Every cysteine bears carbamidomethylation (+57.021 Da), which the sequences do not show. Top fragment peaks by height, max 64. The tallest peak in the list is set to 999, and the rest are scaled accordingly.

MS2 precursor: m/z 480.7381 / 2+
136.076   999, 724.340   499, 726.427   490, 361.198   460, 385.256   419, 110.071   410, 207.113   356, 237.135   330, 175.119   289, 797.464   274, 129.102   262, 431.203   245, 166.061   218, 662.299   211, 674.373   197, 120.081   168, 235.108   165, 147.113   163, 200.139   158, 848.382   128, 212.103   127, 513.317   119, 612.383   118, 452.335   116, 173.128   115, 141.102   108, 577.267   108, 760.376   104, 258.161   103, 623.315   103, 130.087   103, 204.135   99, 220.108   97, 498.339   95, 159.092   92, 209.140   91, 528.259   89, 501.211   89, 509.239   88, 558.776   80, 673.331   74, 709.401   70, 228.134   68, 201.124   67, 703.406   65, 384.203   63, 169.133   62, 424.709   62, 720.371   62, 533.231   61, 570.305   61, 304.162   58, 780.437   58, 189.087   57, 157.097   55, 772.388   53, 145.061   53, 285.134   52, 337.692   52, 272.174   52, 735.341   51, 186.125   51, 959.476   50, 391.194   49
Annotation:
* 110.071 = immonium H
* 120.081 = immonium F
* 159.092 = immonium W
* 175.119 = y1
* 209.140 = a2
* 237.135 = b2
* 361.198 = y2
* 384.203 = b3
* 431.203 = y6++
* 501.211 = int(HFTD)
* 577.267 = y4
* 724.340 = y5
Best candidate: VHFTDWR 0.95
Formula: C45H61N13O11 | Calculated mass: 959.4613 Da | Matched intensity: 29% | Backbone bonds with an ion: 5 of 6 | Cleavage: one end was not made by the enzyme

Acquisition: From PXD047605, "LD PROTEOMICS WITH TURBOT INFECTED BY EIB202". Organism of origin: Scophthalmus maximus. Sample conditions: material: liver lipid droplets; time: 48 hours post-injection; treatment: PBS injection (control). Proteins were subjected to digestion with trypsin. The fragmentation method was HCD, and the measurements were made on Q Exactive HF.